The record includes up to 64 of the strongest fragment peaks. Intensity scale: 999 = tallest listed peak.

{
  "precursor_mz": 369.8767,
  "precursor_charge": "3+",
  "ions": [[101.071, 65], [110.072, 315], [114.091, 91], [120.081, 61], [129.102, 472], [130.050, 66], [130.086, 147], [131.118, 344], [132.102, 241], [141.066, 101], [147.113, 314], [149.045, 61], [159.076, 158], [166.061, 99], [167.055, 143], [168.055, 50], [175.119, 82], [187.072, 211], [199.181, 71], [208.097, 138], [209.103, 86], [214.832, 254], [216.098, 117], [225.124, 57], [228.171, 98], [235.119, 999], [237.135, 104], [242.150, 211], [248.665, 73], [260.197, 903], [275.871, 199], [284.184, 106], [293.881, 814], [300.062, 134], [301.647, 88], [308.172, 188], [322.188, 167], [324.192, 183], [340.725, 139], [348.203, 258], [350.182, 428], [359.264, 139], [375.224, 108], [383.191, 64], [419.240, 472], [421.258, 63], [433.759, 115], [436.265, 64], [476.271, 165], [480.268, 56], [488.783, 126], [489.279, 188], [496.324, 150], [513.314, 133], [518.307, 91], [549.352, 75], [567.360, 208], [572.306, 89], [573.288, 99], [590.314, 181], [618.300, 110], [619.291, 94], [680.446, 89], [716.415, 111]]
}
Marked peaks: 147.113 (y1+) | 260.197 (y2+) | 375.224 (y3+) | 476.271 (y4+) | 590.314 (y5+) | 235.119 (b2+) | 348.203 (b3+) | 419.240 (b4+) | 518.307 (b5+) | 129.102 (y1-H2O+) | 130.086 (y1-NH3+) | 572.306 (y5-H2O+) | 573.288 (y5-NH3+) | 322.188 (int HLA) | 421.258 (int HLAV) | 110.072 (imm. H)
Top candidate: PHLAVNTDLK
Certainty: almost certain, 99%
PTMs: none
Measured neutral mass: 1106.608 Da
Residues whose order the peaks leave open: P1-H2

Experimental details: The digestion used trypsin. MS instrument: Q Exactive HF-X. Fragments with a clear isotope pattern were recalculated as singly charged ions.